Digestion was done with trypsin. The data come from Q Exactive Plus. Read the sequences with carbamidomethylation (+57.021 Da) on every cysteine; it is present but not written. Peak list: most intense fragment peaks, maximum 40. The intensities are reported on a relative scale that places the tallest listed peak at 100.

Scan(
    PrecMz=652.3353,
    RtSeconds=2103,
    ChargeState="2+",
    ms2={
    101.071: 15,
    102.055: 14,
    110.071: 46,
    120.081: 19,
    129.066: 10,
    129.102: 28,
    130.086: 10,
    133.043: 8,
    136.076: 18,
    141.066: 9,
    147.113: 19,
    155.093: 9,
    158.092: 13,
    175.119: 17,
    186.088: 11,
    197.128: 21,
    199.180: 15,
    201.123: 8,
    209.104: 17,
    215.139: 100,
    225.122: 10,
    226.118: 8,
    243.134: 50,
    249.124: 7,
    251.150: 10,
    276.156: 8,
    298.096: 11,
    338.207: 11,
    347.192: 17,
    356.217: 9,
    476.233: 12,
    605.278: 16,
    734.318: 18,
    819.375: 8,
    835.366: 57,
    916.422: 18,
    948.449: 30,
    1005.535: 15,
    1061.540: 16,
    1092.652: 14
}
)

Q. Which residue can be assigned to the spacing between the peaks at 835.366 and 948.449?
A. The interval measures 113.083 and matches leucine or isoleucine (L/I), residue mass 113.084.

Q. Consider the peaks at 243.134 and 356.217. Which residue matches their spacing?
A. A difference of 113.083 is observed; it matches leucine or isoleucine (L/I), residue mass 113.084.

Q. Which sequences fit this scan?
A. EILLTEEEAEK (confidence 0.99)

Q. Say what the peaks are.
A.
215.139  a2
835.366  y7
243.134  b2
948.449  y8
129.102  y1-18
147.113  y1
734.318  y6
347.192  y3
1061.540  y9
605.278  y5
102.055  a1
476.233  y4
338.207  b3-18
130.086  y1-17
225.122  b2-18
356.217  b3
276.156  y2

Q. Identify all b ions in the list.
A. b2 and b3.

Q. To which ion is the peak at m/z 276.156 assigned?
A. m/z 276.156 is labelled y2, which refers to the last 2 residues (EK), charge 1+.

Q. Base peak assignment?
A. The ion a2 gives the peak at m/z 215.139; it corresponds to the first 2 residues (EI), charge 1+, minus CO.